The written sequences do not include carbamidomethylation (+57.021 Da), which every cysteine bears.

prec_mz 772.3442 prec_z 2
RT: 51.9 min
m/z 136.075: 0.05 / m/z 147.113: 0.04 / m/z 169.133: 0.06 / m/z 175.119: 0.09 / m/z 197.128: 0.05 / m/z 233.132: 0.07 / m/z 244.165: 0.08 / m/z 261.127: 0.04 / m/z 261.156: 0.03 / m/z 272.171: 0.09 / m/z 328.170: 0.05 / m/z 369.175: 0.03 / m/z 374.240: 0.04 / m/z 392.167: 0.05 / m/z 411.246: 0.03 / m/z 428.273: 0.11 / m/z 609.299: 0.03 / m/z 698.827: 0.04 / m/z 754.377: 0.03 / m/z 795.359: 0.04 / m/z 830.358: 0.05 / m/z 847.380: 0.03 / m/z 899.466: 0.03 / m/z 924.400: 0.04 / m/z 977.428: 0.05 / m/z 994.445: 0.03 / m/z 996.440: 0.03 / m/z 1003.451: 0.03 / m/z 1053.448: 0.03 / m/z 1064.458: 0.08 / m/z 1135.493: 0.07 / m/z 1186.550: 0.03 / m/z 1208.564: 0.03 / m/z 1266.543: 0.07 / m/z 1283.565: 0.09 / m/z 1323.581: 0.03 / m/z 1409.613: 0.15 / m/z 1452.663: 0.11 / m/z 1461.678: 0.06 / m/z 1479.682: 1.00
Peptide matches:
* M(ox)LMASFSGCDRPR (0.99)
Elemental formula: C62H102N20O20S3
Theoretical neutral mass: 1542.6741 Da
Error: -0.2 ppm
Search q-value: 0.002
Protein: Major facilitator superfamily (MFS) profile domain-containing protein (g.13609, A0A1B6ETL8)
Termini: one end was not made by the enzyme
Order not fixed by the main ion series: A4-S5, S7-D10
Peak identities: y1 (175.119), b2-CH4SO (197.128), a2 (233.132), b2 (261.127), y2 (272.171), b3-CH4SO (328.170), b3 (392.167), y3-NH3 (411.246), y3 (428.273), y12 2+ (698.827), y7-NH3 (830.358), y7 (847.380), y8-NH3 (977.428), y8 (994.445), y9-NH3 (1064.458), y10-NH3 (1135.493), y11-NH3 (1266.543), y11 (1283.565)

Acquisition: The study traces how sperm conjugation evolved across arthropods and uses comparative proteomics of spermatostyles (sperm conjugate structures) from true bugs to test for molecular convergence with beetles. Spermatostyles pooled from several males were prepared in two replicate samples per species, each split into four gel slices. Recorded for this sample: organism: Cuerna striata; material: spermatostyles (pooled from several males); extract: SDS-PAGE gel slice, in-gel tryptic digest; fraction: gel slice 3. Peptides were generated by digestion with trypsin. Measurements were performed with Orbitrap Fusion Lumos as the instrument.